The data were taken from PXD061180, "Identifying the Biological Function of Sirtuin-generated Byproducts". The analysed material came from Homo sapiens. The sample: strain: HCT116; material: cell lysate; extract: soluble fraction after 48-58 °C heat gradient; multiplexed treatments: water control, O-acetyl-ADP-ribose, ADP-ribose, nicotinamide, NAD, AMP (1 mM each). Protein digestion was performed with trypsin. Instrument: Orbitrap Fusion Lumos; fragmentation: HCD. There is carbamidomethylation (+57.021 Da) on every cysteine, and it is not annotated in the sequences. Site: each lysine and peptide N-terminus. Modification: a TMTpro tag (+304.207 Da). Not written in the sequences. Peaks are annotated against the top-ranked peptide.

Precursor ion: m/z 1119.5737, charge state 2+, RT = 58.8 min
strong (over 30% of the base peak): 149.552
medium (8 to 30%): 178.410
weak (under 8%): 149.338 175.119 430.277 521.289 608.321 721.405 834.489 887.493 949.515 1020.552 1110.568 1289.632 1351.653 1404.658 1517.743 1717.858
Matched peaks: y1 at 175.119; y4 at 430.277; y8 at 887.493; y12 at 1289.632; y13 at 1404.658; y14 at 1517.743; y16 at 1717.858; b2 at 521.289; b3 at 608.321; b4 at 721.405; b5 at 834.489; b6 at 949.515; b7 at 1020.552; b10 at 1351.653; prec-H2O 2+ at 1110.568
Putative IDs:
- SESLIDASEDSQLEAAIR, almost certain
PTMs: only the fixed ones
Elemental formula: C87[13C]7H157N23[15N]2O37
Calculated monoisotopic mass: 2237.1348 Da
Matched intensity: 21%
Cleavages seen: 9 of 17
Protein's organism: Homo sapiens
Measured neutral mass: 2237.133 Da
Order not shown by the fragments: S1-E2, S8-D10, S11-E14, A15-I17